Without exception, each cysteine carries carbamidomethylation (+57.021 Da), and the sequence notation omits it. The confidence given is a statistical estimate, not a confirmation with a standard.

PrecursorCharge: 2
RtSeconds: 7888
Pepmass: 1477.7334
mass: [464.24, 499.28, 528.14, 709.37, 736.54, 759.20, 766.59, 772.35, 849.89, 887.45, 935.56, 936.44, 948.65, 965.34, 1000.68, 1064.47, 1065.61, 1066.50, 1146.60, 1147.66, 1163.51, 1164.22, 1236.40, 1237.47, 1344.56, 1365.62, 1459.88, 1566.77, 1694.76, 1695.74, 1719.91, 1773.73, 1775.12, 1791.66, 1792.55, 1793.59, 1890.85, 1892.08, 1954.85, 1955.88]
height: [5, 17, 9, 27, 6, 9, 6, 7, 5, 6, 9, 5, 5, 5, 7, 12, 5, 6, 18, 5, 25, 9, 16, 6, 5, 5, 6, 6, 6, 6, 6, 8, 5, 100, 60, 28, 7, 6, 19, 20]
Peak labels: 1791.66 y16, 1792.55 y16 isotope, 709.37 y6, 1163.51 b10, 1955.88 y17 isotope, 1954.85 y17, 1146.60 b10-NH3, 499.28 y4, 1236.40 y11, 1064.47 y9, 935.56 y8, 1773.73 y16-H2O, 772.35 b7, 1890.85 b17, 887.45 b8, 1694.76 y15, 1695.74 y15 isotope, 1237.47 y11 isotope, 1365.62 y12, 1065.61 y9 isotope, 1147.66 b10-NH3 isotope, 936.44 y8 isotope
Match: M[+15.9949]NIVVAQDLYPESLEGDEPEPLPQVR (0.90)
Formula: C129H204N32O45S; Monoisotopic mass: 2953.4379 Da; Error: +4.9 ppm; Bond coverage: 11 of 25; From protein: ADP compounds hydrolase NudE (nudE, P45799); Measured neutral mass: 2953.452 Da

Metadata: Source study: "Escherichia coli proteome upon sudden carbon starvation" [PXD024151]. The sample was sourced from Escherichia coli. Recorded for this sample: material: cells. The enzyme used for digestion was trypsin. Fragmentation by CID; spectra measured on LTQ Orbitrap Elite. Fragment m/z values are accurate only to about 0.5.